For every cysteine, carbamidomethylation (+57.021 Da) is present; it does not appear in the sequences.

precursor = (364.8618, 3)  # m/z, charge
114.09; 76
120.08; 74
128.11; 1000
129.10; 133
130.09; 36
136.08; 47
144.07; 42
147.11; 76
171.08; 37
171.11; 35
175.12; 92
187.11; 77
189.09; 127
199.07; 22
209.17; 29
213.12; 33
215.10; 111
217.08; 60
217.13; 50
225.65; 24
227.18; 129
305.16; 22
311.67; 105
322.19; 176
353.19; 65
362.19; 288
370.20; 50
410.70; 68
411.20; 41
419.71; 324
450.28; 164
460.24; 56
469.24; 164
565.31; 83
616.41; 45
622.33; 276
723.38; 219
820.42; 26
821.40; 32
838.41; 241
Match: [+42.0106]-LVDTGDKFR, high
Modifications: acetylation on the N-terminus
Calculated mass: 1091.5611 Da
Share of listed intensity explained: 86%
Backbone bonds with an ion: 8 of 8
From protein: Spectrin beta chain, non-erythrocytic 1 (SPTBN1, Q01082)
Location: 1907-1915
Taxon: Homo sapiens
Neutral mass: 1091.564 Da
Order taken from the database: none
Peak labels:
114.09; 76 <none>
120.08; 74 <Imm-F>
128.11; 1000 <a1+>
129.10; 133 <none>
130.09; 36 <none>
136.08; 47 <none>
144.07; 42 <none>
147.11; 76 <none>
171.08; 37 <none>
171.11; 35 <none>
175.12; 92 <y1+>
187.11; 77 <int. VD-CO>
189.09; 127 <int. DT-CO>
199.07; 22 <int. DT-H2O>
209.17; 29 <none>
213.12; 33 <none>
215.10; 111 <int. VD>
217.08; 60 <int. DT>
217.13; 50 <y3-NH3++>
225.65; 24 <y3++>
227.18; 129 <a2+>
305.16; 22 <y2-NH3+>
311.67; 105 <y5++>
322.19; 176 <y2+>
353.19; 65 <y6-H2O++>
362.19; 288 <y6++>
370.20; 50 <b3+>
410.70; 68 <y7-H2O++>
411.20; 41 <y7-NH3++>
419.71; 324 <y7++>
450.28; 164 <y3+>
460.24; 56 <y8-H2O++>
469.24; 164 <y8++>
565.31; 83 <y4+>
616.41; 45 <none>
622.33; 276 <y5+>
723.38; 219 <y6+>
820.42; 26 <none>
821.40; 32 <none>
838.41; 241 <y7+>

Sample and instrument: Sample species: Homo sapiens. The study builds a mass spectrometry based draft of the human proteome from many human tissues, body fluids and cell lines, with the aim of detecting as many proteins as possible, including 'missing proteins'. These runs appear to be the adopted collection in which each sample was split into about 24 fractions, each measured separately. Enzymatic digestion was performed using trypsin. The experiment used HCD for fragmentation.